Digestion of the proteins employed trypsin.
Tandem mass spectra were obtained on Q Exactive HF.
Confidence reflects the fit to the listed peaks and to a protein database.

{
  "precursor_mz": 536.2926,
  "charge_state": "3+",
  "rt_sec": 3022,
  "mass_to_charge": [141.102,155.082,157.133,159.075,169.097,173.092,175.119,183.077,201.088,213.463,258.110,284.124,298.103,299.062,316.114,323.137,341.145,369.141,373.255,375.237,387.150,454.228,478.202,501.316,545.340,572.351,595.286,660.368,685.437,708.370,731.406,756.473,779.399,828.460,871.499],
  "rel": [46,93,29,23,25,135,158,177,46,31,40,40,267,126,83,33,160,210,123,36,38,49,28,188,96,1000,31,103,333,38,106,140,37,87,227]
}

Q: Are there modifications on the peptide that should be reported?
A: No, none.

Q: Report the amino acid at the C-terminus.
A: R (arginine).

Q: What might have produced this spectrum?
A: ETHQVLAPADGIVTR (confident)

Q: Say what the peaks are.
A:
175.119: y1
375.237: y3
478.202: b4-H2O
545.340: y5
595.286: b5
660.368: y6
708.370: b6
731.406: y7
779.399: b7
828.460: y8
Likely interfering peptide: EADAIAQVVR [z=2] - b2 201.088, b3 316.114, y3 373.255, b4 387.150, y4 501.316, y5 572.351, y6 685.437, y7 756.473, y8 871.499